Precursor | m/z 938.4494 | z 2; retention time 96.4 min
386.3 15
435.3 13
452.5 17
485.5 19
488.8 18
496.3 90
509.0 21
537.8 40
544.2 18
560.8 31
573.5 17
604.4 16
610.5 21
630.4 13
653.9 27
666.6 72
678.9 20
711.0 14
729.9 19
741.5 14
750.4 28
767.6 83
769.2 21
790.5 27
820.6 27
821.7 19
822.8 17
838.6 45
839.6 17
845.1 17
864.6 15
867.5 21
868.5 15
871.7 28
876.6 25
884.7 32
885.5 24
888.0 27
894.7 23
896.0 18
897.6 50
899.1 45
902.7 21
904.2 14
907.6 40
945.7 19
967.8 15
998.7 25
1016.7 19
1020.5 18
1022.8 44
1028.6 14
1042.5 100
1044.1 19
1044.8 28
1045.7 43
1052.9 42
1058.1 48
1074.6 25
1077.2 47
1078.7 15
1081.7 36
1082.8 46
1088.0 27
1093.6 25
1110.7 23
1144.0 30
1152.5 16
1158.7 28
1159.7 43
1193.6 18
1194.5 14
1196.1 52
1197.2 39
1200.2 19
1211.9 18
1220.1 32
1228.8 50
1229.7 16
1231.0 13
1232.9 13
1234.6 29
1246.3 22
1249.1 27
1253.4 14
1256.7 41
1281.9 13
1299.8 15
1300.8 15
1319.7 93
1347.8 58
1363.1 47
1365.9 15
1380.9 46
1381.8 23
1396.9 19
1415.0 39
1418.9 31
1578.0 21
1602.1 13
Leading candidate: AGAVYDAFNEATGLGYTR (99%)
Modified residues: none | Chemical formula: C83H122N22O28 | Precursor error: +2.3 ppm | Bonds covered: 10 of 17 | Protein match: ORC1-type DNA replication protein (JK351_05590, A0A8T5BZN1) | Organism: Haloferax volcanii | Observed mass: 1874.884 Da | Residues whose order the peaks leave open: A1-V4, G13-L14, G15-R18
Peaks accounted for: y4 496.3, b7-H2O 630.4, y6 666.6, y7 767.6, y8-H2O 820.6, y8 838.6, y8 isotope 839.6, y9 967.8, b10-H2O 1020.5, y10 1081.7, y11 1228.8, y11 isotope 1229.7, y12 1299.8, y12 isotope 1300.8, b14 1380.9, b14 isotope 1381.8, y13 1415.0, y14 1578.0

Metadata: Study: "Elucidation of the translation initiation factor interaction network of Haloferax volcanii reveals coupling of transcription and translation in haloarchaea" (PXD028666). In terms of species, the sample is from Haloferax volcanii. Sample conditions: material: cytoplasmic extract, nickel affinity eluate; extract: His6-tag co-affinity isolation, tryptic digest. Digestion enzyme: trypsin. Acquisition: CID on LTQ Orbitrap Velos. Low-resolution MS/MS; allow 0.5 m/z on fragment masses.